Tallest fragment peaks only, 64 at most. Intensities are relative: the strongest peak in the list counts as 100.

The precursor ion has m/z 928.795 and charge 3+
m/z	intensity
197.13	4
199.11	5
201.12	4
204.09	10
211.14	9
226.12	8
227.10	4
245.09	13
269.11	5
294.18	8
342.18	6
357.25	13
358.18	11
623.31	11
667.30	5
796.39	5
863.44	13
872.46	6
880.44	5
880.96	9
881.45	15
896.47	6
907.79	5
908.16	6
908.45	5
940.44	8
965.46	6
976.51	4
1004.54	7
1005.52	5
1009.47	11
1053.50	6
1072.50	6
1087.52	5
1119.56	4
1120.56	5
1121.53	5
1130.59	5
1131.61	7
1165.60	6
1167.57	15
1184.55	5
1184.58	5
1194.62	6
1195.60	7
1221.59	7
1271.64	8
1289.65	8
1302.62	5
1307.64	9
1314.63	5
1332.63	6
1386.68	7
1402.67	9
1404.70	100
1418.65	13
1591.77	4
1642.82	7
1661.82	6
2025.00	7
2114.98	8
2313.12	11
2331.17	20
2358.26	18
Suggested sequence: PPM(+15.99)LPDLTLEAWPSTDKTKREEVD, fairly high
Elemental formula: C122H194N30O42S
Bonds covered: 9 of 23
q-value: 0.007
Protein: Amelogenin, X isoform (AMELX, Q99217)
Organism: Homo sapiens
Observed mass: 2783.363 Da
Order not shown by the fragments: P1-L4, P5-D6, L7-T8, L9-E10, S14-T15, K17-D24
Peaks accounted for:
- 358.18: internal PM(+15.99)L
- 667.30: b6
- 863.44: b8-H2O
- 881.45: b8
- 976.51: b9-H2O
- 1004.54: y8
- 1119.56: y9
- 1165.60: y20²⁺
- 1194.62: b11
- 1289.65: y11-H2O
- 1307.64: y11
- 1386.68: y12-H2O
- 1404.70: y12
- 1661.82: y14
- 2313.12: y20-NH3

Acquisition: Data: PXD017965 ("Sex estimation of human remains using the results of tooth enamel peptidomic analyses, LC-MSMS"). Sample: Homo sapiens. The experiment did not involve protease digestion of the sample. Spectra from Q Exactive.